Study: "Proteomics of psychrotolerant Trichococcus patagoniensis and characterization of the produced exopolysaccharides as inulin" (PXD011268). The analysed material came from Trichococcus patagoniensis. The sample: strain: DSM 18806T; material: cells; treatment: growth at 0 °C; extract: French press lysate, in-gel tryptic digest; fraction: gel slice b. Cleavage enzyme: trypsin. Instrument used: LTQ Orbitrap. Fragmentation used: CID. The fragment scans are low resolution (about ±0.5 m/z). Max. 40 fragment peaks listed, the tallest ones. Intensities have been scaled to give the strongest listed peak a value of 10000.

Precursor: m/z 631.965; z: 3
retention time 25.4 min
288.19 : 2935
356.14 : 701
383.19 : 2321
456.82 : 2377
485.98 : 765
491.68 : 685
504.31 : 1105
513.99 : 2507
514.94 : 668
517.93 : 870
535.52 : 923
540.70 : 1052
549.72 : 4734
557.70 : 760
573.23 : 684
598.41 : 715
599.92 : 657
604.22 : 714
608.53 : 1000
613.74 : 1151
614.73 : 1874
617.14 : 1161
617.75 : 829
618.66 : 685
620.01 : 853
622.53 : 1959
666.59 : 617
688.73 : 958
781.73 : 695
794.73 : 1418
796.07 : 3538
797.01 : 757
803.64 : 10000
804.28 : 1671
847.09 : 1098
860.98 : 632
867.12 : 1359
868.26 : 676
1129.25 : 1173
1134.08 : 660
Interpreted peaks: y2 +IR (288.19) | y4 +DD (517.93) | y6 +YD (796.07) | y7 +A (867.12) | y8^2 +D (491.68) | y9 +F (1129.25) | y10^2 +V (614.73) | b7^2 (383.19) | b8^2 +F (456.82) | b9^2 +D (513.99) | b10^2 +A (549.72) | b12^2 +YD (688.73) | b14^2 +DD (803.64) | b10-H2O^2 (540.70) | b14-H2O^2 (794.73) | b11-NH3^2 or b11-H2O^2 (622.53) | y6 13C (797.01) | y7 13C (868.26)
Possible sequences:
1. KTHNQGVFDAYDDDIR (confidence 0.90)
Modified residues: none; Elemental formula: C81H120N24O29; Intensity explained: 69%; Cleavages seen: 7 of 15; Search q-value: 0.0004; Source protein: Formate acetyltransferase (C8U37_10680, A0A2T5IM95)